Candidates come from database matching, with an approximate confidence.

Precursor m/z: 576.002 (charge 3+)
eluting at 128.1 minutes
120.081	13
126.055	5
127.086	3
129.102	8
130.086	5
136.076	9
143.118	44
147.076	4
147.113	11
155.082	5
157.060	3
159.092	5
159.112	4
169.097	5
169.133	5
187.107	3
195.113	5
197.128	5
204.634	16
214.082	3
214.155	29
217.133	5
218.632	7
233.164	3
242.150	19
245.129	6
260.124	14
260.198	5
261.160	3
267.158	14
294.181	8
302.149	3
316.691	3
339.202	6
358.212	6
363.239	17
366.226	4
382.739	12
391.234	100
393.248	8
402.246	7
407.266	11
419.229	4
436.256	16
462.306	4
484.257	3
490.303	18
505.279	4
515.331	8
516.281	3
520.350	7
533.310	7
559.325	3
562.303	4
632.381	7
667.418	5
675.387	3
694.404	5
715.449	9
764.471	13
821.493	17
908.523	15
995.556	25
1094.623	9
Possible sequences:
1) (cam)-IAPPPVVSSGPFLFIK [favoured]
Peak assignments:
| m/z | ion |
|---|---|
| 120.08 | imm. F |
| 127.09 | internal GP-CO |
| 129.10 | y1-H2O |
| 130.09 | y1-NH3 |
| 143.12 | a1 |
| 147.11 | y1 |
| 155.08 | internal GP |
| 159.11 | internal VS-CO |
| 169.10 | internal AP |
| 169.13 | internal PV-CO |
| 187.11 | internal VS |
| 195.11 | internal PP |
| 197.13 | internal PV |
| 214.16 | a2 |
| 217.13 | internal PF-CO |
| 233.16 | internal FL-CO |
| 242.15 | b2 |
| 245.13 | internal PF |
| 260.20 | y2 |
| 261.16 | internal FL |
| 294.18 | internal PPV |
| 302.15 | internal GPF |
| 339.20 | b3 |
| 358.21 | internal PFL |
| 382.74 | y6++ |
| 391.23 | internal PPPV |
| 393.25 | internal PPVV |
| 407.27 | y3 |
| 436.26 | b4 |
| 490.30 | internal PPPVV |
| 505.28 | internal PFLF |
| 520.35 | y4 |
| 533.31 | b5 |
| 632.38 | b6 |
| 667.42 | y5 |
| 694.40 | y13++ |
| 764.47 | y6 |
| 821.49 | y7 |
| 908.52 | y8 |
| 995.56 | y9 |
| 1094.62 | y10 |

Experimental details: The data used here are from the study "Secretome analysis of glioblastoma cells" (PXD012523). The sample under study is from Homo sapiens. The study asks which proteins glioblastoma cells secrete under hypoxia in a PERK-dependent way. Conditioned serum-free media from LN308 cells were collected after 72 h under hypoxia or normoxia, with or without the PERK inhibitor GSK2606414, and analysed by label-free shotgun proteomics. Sample conditions: strain: LN308 glioblastoma cell line; material: conditioned medium (secretome); medium: serum-free DMEM; extract: ethanol-precipitated proteins, tryptic digest. Proteolytic enzyme: trypsin. MS2 spectra: HCD, acquired on Q Exactive.